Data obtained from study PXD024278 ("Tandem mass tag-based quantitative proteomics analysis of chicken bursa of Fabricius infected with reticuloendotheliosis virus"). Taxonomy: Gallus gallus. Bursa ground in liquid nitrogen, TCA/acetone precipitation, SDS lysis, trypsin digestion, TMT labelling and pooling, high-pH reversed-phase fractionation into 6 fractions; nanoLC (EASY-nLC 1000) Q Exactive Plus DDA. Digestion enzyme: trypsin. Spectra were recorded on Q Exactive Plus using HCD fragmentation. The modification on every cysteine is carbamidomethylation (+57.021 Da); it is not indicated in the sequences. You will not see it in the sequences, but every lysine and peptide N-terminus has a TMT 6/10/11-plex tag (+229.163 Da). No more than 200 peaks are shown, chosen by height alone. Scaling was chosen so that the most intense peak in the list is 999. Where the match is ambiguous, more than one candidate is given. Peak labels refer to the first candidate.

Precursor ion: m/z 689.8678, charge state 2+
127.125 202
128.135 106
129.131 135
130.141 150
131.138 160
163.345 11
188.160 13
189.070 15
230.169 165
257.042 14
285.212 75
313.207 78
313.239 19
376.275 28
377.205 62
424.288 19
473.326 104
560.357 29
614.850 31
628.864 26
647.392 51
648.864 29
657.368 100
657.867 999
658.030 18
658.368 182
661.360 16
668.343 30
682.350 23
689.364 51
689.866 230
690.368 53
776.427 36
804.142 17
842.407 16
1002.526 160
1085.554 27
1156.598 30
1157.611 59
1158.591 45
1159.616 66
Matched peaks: {"376.275": "y1 +K", "473.326": "y2 +P", "560.357": "y3 +S", "647.392": "y4 +S", "776.427": "y5 +E", "1002.526": "y7 +PE", "377.205": "b1 +M[+15.9949]", "668.343": "b4-CH4SO", "842.407": "b6-CH4SO", "657.867": "precursor-CH4SO 2+", "689.866": "precursor 2+", "230.169": "intact tag", "127.125": "reporter ion", "128.135": "reporter ion", "129.131": "reporter ion", "130.141": "reporter ion", "131.138": "reporter ion", "658.368": "precursor-CH4SO 2+ isotope", "690.368": "precursor 2+ isotope"}
Putative IDs:
1. M[+15.9949]PEESSPK	almost certain
Formula: C53[13C]8H101N11[15N]2O20S
Precursor mass error: -0.4 ppm
Bond coverage: 6 of 7
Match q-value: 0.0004
From protein: Monoglyceride lipase (MGLL, A0A3Q2U9E5)
Protein's organism: Gallus gallus
Precursor neutral mass: 1377.721 Da
Order not fixed by the main ion series: P2-E3